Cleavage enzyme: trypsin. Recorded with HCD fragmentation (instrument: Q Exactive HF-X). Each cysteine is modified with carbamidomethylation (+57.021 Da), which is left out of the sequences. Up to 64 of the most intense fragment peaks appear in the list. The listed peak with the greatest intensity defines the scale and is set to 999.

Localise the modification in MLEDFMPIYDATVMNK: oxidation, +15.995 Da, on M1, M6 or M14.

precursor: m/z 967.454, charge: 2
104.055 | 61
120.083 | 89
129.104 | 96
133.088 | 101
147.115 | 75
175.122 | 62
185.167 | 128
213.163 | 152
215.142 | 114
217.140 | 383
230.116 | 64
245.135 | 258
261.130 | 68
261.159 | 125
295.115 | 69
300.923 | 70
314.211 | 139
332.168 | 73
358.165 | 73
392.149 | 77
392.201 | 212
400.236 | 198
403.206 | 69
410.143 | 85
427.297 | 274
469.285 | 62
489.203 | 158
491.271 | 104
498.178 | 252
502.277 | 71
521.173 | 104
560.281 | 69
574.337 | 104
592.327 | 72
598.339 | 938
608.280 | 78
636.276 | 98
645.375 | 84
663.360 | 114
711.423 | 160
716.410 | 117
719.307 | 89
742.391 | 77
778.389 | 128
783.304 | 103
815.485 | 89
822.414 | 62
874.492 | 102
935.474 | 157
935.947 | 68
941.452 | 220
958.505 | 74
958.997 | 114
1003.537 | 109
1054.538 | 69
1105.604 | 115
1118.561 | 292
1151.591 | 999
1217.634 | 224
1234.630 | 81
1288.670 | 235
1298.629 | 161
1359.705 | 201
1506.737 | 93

Supporting ion data: b(2) at 245.135, b(4) at 489.203 and y(11) at 1298.629. Fit: M6, not M1. The evidence from y(3) at 392.201, y(8) at 941.452 and y(10) at 1151.591 fits M6 and not M14. Position of the modification: M6. Written out: MLEDFM[Oxidation]PIYDATVMNK.

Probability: 99%
Matched peaks: {"104.055": "imm(M)", "120.083": "imm(F)", "129.104": "y(1)-H2O", "147.115": "y(1)", "217.140": "a(2)", "245.135": "b(2)", "261.159": "y(2)", "332.168": "internal TVM", "358.165": "internal LED", "392.149": "internal EDF", "392.201": "y(3)", "403.206": "internal ATVM", "410.143": "internal DFM[Oxidation]", "489.203": "b(4)", "491.271": "y(4)", "560.281": "internal PIYDA", "608.280": "a(5)", "636.276": "b(5)", "663.360": "y(6)", "778.389": "y(7)", "941.452": "y(8)", "1054.538": "y(9)", "1151.591": "y(10)", "1234.630": "y(11)-CH4SO", "1298.629": "y(11)"}